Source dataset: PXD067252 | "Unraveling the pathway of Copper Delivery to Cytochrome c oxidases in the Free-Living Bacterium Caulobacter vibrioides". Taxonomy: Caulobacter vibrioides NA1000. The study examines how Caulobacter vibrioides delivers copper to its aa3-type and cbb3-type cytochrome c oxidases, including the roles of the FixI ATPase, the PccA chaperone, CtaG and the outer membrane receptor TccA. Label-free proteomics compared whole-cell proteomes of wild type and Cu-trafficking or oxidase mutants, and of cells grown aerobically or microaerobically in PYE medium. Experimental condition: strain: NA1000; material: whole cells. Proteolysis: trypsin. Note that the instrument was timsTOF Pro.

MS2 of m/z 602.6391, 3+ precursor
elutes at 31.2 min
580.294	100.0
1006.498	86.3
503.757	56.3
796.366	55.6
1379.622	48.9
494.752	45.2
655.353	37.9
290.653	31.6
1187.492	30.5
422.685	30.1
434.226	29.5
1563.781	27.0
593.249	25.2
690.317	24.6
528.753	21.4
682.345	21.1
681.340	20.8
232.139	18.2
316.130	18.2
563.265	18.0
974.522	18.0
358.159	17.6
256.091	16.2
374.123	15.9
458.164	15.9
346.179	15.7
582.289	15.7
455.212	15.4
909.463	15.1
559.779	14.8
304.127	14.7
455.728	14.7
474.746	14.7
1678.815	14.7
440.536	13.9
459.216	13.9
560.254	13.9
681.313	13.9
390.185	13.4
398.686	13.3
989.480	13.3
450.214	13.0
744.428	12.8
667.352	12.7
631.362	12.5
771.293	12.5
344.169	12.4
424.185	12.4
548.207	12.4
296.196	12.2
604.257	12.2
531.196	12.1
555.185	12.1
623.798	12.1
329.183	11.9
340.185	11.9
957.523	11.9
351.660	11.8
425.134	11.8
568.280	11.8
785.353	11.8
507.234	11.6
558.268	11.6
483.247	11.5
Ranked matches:
- LVTIDEEPLDTPHNGR (0.99)
Modified residues: none
Molecular formula: C77H124N22O28
Calculated monoisotopic mass: 1804.8955 Da
Precursor mass error: -0.0 ppm
Matched intensity: 51%
Bond coverage: 10 of 15
Organism: Caulobacter vibrioides
Fragment ions: 232.139 -> y2, 290.653 -> y5^2+, 296.196 -> b3-18, 340.185 -> internal-EPL, 346.179 -> y3, 358.159 -> internal-IDE, 374.123 -> internal-DEE, 398.686 -> y7^2+, 455.212 -> internal-EPLD, 483.247 -> y4, 494.752 -> y9-18^2+, 503.757 -> y9^2+, 563.265 -> y5-17, 568.280 -> y10^2+, 580.294 -> y5, 623.798 -> y11-18^2+, 681.313 -> y12-18^2+, 681.340 -> y6, 690.317 -> y12^2+, 796.366 -> y7, 909.463 -> y8, 989.480 -> y9-17, 1006.498 -> y9, 1379.622 -> y12